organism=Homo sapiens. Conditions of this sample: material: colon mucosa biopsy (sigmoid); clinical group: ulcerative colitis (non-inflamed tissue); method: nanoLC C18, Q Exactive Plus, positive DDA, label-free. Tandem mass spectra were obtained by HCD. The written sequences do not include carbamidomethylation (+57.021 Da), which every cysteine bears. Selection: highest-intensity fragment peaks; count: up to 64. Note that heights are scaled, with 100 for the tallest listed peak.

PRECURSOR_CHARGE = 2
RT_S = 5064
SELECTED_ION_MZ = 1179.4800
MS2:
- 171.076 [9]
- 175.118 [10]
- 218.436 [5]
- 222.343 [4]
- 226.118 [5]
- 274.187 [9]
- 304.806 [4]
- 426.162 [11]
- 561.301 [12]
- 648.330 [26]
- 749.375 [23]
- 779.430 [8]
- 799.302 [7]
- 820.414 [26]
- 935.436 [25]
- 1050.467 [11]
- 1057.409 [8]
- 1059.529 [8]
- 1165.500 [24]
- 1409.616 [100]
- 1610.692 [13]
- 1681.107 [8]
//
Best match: SSTDANGDSNPFDDDATSGTEVR, probability 99%
Formula: C92H140N28O45
Calculated mass: 2356.9527 Da
Explained intensity: 79%
Bonds covered: 11 of 22
Species: Homo sapiens
Measured neutral mass: 2356.945 Da
Order not fixed by the main ion series: S1-D8, S9-N10, P11-F12, G19-E21
Assignments:
1409.616: y13
820.414: y8
648.330: y6
935.436: y9
1165.500: y11
749.375: y7
1610.692: y15
561.301: y5
1050.467: y10
175.118: y1
274.187: y2